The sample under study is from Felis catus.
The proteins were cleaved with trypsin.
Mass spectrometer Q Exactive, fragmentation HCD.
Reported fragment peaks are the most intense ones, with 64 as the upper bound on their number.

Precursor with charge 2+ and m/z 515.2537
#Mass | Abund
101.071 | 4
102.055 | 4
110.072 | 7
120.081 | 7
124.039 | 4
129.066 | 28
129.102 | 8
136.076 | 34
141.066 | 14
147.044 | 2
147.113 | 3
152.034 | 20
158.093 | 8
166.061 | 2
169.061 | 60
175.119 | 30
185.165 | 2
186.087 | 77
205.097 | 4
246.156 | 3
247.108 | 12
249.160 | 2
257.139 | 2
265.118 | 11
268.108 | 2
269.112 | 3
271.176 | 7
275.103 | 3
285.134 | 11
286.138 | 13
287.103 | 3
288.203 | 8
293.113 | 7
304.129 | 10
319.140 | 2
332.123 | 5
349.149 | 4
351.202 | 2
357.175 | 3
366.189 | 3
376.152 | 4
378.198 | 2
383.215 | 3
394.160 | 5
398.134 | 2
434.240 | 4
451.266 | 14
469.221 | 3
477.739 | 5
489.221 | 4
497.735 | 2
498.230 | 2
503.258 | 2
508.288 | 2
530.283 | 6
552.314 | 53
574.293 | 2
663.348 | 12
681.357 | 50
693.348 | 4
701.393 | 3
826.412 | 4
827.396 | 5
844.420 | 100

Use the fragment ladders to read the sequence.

The neutral mass calculated from the precursor m/z 515.2537 and charge 2+ is 1028.493 Da.

y series (read from the C-terminus; start 19.018, water plus a proton):
y1 175.119: +156.101 = R
y2 288.203: +113.084 = L/I
y3 451.266: +163.063 = Y
y4 552.314: +101.048 = T
y5 681.357: +129.043 = E
y6 844.420: +163.063 = Y
From the end of the y ladder to the whole peptide (MH+): 185.08 = possibly A + N, or G + Q (order not shown)

b ions in order from the N-terminus, measured from a proton (1.007):
b2 186.087: +185.080 = possibly A + N, or G + Q (order not shown)
b3 349.149: +163.062 = Y

These singly charged ions give only part of the sequence: [gap 185.080]YETYLR. Mass does not tell L from I, so L stands for either.

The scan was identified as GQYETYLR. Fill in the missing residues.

GQ accounts for the 185.080 gap (calc. 185.080).
Whole peptide: calculated 1028.493 Da, measured 1028.493.

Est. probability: 99%
Peaks accounted for:
175.119 y(1)
288.203 y(2)
451.266 y(3)
552.314 y(4)
681.357 y(5)
844.420 y(6)
186.087 b(2)
349.149 b(3)
271.176 y(2)-NH3
434.240 y(3)-NH3
663.348 y(5)-H2O
826.412 y(6)-H2O
827.396 y(6)-NH3
477.739 y(7)-H2O 2+
169.061 b(2)-NH3
332.123 b(3)-NH3
158.093 a(2)
247.108 internal TY-H2O
265.118 internal TY
275.103 internal YE-H2O
293.113 internal YE
376.152 internal YET-H2O
394.160 internal YET
101.071 immonium Q
102.055 immonium E
136.076 immonium Y